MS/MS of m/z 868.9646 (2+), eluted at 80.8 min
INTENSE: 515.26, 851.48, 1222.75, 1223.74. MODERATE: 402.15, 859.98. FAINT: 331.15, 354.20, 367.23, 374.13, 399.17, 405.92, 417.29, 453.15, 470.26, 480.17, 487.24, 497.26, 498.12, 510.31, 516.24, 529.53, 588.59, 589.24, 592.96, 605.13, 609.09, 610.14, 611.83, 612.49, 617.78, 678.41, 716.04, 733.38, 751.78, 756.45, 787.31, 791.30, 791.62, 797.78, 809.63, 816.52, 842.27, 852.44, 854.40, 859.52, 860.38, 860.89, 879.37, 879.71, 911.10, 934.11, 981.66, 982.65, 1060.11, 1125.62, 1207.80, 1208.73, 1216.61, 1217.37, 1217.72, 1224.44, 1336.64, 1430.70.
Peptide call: SDQAIPGSPQQVQLLR
Certainty: confident
Other contenders: none close
Mods: none
Formula: C74H125N23O25
Precursor mass error: -4.1 ppm
Share of listed intensity explained: 59%
Bonds covered: 6 of 15
Taxon: Prymnesium parvum
Observed mass: 1735.915 Da
Explained peaks:
y10: 1125.62
y11: 1222.75
y11++: 611.83
b3: 331.15
b4: 402.15
b5: 515.26
b12: 1208.73
b13: 1336.64
b5-H2O: 497.26
a4: 374.13
a5: 487.24
prec-H2O++: 859.98
b5 isotope: 516.24
y11 isotope: 1223.74

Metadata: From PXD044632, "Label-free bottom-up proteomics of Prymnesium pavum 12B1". The analysed material came from Prymnesium parvum. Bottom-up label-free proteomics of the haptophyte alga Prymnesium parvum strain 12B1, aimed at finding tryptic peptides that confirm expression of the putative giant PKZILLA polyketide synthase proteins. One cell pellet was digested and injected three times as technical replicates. The digest was prepared with trypsin. MS instrument: Orbitrap Fusion | fragmentation: CID. Fragment masses are of low resolution, good to about 0.5 m/z.